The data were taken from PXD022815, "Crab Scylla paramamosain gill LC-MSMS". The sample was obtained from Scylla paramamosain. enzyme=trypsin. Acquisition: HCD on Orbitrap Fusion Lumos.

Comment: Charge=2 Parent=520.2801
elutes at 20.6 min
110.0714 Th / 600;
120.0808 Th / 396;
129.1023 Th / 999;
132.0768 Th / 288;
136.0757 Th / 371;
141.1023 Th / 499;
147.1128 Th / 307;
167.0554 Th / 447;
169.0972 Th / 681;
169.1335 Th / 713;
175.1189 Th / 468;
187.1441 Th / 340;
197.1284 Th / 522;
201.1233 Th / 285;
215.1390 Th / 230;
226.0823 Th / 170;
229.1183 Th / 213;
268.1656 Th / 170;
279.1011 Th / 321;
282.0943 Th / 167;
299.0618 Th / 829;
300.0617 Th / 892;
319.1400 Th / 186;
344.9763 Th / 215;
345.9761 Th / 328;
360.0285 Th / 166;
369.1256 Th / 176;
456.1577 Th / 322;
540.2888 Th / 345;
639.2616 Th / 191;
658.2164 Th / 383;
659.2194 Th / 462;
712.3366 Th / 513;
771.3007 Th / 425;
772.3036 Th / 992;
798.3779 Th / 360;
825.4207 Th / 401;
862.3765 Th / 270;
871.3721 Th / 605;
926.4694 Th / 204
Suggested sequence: LTLGDIHDR, almost certain
Mods: none
Chemical formula: C44H74N14O15
Matched intensity: 22%
Bond coverage: 5 of 8
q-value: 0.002
Order not shown by the fragments: G4-D5, I6-D8
Interpreted peaks:
175.1189	y1 +R
540.2888	y4 +IHD
712.3366	y6 +GD
825.4207	y7 +L
926.4694	y8 +T
215.1390	b2 +LT
197.1284	b2-H2O
187.1441	a2
110.0714	imm H